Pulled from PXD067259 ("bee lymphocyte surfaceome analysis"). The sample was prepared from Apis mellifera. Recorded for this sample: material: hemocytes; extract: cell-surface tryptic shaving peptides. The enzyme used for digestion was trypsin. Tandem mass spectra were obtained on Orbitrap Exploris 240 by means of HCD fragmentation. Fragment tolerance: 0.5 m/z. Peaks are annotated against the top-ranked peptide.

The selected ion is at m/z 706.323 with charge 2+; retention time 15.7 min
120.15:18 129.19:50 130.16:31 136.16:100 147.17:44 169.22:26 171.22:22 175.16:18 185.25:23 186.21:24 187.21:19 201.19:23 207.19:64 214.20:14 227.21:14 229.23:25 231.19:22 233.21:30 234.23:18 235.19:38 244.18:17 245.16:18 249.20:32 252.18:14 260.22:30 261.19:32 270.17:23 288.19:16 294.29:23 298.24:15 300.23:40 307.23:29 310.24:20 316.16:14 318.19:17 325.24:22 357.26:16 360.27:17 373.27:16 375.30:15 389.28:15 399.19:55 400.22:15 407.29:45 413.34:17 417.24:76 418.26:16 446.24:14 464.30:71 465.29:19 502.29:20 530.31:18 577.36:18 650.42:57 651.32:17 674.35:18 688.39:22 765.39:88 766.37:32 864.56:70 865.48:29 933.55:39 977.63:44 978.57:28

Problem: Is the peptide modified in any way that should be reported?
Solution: Yes (oxidation on M4).

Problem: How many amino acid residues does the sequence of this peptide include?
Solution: 13 residues.

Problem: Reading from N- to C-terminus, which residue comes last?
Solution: Lysine, K.

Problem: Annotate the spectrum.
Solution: 136.16 (immonium Y) | 765.39 (y7) | 417.24 (b4-H2O) | 464.30 (y4) | 864.56 (y8) | 650.42 (y6) | 129.19 (y1-H2O) | 407.29 (y3) | 147.17 (y1) | 977.63 (y9) | 766.37 (y7 iso1) | 260.22 (a3) | 865.48 (y8 iso1) | 978.57 (y9 iso1) | 169.22 (b2-H2O) | 270.17 (b3-H2O) | 310.24 (y2) | 465.29 (y4 iso1) | 530.31 (b5-H2O) | 651.32 (y6 iso1) | 418.26 (b4-H2O iso1) | 288.19 (b3) | 389.28 (y3-H2O) | 446.24 (y4-H2O)

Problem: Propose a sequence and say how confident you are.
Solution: EGTM(+15.99)LVDGEGPYK
Confidence: confident
Alternatives: none

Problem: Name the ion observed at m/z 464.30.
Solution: m/z 464.30 is due to y4, that is, the last 4 residues (GPYK), charge 1+.

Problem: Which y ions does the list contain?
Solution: y1, y2, y3, y4, y6, y7, y8 and y9.

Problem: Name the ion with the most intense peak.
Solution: That's immonium Y at m/z 136.16, in other words the immonium ion of tyrosine.

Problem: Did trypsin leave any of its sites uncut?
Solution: None present.